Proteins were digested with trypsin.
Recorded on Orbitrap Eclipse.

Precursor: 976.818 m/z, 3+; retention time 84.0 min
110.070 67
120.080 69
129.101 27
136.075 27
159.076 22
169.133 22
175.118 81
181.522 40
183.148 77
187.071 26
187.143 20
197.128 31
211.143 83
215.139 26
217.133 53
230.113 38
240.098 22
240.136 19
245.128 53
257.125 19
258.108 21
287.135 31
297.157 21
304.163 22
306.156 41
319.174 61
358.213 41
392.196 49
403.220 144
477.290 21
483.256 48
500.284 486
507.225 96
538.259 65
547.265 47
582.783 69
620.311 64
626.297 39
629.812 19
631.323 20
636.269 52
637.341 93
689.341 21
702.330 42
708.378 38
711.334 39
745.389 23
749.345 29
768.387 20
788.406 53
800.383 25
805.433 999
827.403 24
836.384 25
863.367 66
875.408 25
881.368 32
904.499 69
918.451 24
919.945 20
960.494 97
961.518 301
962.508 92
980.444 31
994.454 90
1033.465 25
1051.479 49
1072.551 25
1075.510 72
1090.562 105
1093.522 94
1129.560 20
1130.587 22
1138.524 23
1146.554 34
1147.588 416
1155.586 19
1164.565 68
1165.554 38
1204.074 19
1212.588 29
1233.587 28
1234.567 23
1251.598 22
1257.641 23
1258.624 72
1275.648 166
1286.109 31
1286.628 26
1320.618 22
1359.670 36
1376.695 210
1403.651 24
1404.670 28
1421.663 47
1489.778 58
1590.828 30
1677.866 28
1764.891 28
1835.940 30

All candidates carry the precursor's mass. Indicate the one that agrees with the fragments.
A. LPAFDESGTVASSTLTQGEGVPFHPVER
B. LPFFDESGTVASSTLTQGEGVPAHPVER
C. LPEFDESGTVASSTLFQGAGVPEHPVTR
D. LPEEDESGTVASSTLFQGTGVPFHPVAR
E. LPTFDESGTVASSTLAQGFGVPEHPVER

Choice B (LPFFDESGTVASSTLTQGEGVPAHPVER).

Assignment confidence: 0.95
Matched peaks: y1 = 175.118, y2 = 304.163, y4 = 500.284, y5 = 637.341, y5++ = 319.174, y6 = 708.378, y7 = 805.433, y7++ = 403.220, y8 = 904.499, y9 = 961.518, y10 = 1090.562, y11 = 1147.588, y12 = 1275.648, y13 = 1376.695, y14 = 1489.778, y14++ = 745.389, y15 = 1590.828, y16 = 1677.866, y17 = 1764.891, y18 = 1835.940, y24++ = 1212.588, y25++ = 1286.109, y26++ = 1359.670, b2 = 211.143, b3 = 358.213, b5 = 620.311, b6 = 749.345, b7 = 836.384, b9 = 994.454, b10 = 1093.522, b11 = 1164.565, b12 = 1251.598, y2-NH3 = 287.135, y4-NH3 = 483.256, y7-NH3 = 788.406, y10-H2O = 1072.551, y11-H2O = 1129.560, y12-H2O = 1257.641, y12-NH3 = 1258.624, y12-NH3++ = 629.812, y24-NH3++ = 1204.074, b8-H2O = 875.408, b10-H2O = 1075.510, b11-H2O = 1146.554, b12-H2O = 1233.587, b13-H2O = 1320.618, b14-H2O = 1421.663, a2 = 183.148, int(GT) = 159.076, int(VP-CO) = 169.133, int(GE) = 187.071, int(TL-CO) = 187.143, int(VP) = 197.128, int(TL) = 215.139, int(PF-CO) = 217.133, int(TQ) = 230.113, int(PF) = 245.128, int(PAH) = 306.156, int(PFF) = 392.196, int(PFFD) = 507.225, int(PAHPVE) = 631.323, int(PFFDE) = 636.269, H immonium = 110.070, F immonium = 120.080